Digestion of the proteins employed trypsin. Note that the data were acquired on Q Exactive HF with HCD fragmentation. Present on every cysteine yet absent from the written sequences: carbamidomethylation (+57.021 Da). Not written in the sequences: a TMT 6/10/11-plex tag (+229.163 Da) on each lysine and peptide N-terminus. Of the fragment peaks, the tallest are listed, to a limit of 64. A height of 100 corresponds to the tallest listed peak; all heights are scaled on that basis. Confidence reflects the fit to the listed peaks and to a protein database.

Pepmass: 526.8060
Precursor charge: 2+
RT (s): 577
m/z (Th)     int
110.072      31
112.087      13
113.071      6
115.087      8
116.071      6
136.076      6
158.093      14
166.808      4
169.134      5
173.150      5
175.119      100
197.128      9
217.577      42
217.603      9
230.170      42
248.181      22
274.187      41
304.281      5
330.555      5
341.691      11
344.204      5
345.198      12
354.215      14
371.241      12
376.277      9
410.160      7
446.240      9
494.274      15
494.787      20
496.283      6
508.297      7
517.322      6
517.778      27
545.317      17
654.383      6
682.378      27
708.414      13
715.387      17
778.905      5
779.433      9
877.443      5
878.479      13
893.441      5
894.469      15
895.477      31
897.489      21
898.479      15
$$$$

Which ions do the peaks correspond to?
{"y1+": 175.119, "y2+": 274.187, "y3+": 371.241, "y4+": 508.297, "y6+": 708.414, "b1+": 345.198, "b2+": 446.240, "b3+": 545.317, "b4+": 682.378, "b4++": 341.691, "b5+": 779.433, "b6+": 878.479, "y1-NH3+": 158.093, "y3-NH3+": 354.215, "a3+": 517.322, "int. PV-CO": 169.134, "int. PV": 197.128, "H immonium": 110.072, "R-NH3 immonium": 112.087, "cleaved tag": 230.170}

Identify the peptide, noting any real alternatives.
- DTVHPVR (confidence 0.99)

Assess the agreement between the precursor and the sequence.
From the calculated m/z, 526.8061, an error of -0.3 ppm follows.

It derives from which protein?
2'-5'-oligoadenylate synthase 1A (Oas1a, Q05961), residues 49 to 55.